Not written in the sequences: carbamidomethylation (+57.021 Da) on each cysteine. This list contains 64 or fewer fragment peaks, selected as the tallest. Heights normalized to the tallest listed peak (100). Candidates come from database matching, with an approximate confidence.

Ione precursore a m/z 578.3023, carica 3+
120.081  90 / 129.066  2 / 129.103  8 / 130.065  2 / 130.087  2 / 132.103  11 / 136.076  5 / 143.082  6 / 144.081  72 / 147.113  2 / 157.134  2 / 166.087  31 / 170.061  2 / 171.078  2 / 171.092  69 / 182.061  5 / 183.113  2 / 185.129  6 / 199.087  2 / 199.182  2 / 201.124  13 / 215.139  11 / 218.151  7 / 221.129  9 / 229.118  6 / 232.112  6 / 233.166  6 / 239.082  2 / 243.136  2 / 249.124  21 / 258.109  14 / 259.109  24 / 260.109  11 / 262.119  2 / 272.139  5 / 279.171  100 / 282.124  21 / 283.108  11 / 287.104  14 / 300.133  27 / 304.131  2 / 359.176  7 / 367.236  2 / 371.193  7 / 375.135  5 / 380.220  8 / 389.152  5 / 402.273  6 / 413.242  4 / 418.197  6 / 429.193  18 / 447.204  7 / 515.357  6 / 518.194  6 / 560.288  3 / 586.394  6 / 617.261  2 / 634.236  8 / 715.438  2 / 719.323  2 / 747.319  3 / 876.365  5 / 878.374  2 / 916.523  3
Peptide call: AADLLSDMSNEALAIAK (strong)
Monoisotopic mass: 1731.8713 Da
Share of listed intensity explained: 10%
From protein: Opine dehydrogenase domain-containing protein (NEMVEDRAFT_v1g179381, A7RLH1)
Measured neutral mass: 1731.885 Da
Order not shown by the fragments: L5-N10, A14-I15
Peak labels: 129.103 -> y(1)-18, 130.087 -> y(1)-17, 143.082 -> b(2), 147.113 -> y(1), 201.124 -> y(2)-17, 218.151 -> y(2), 258.109 -> b(3), 371.193 -> b(4), 402.273 -> y(4), 515.357 -> y(5), 586.394 -> y(6), 715.438 -> y(7)

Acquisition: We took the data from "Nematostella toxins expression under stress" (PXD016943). Origin (species): Nematostella vectensis. Enzyme: trypsin. Which instrument and fragmentation? Q Exactive and HCD.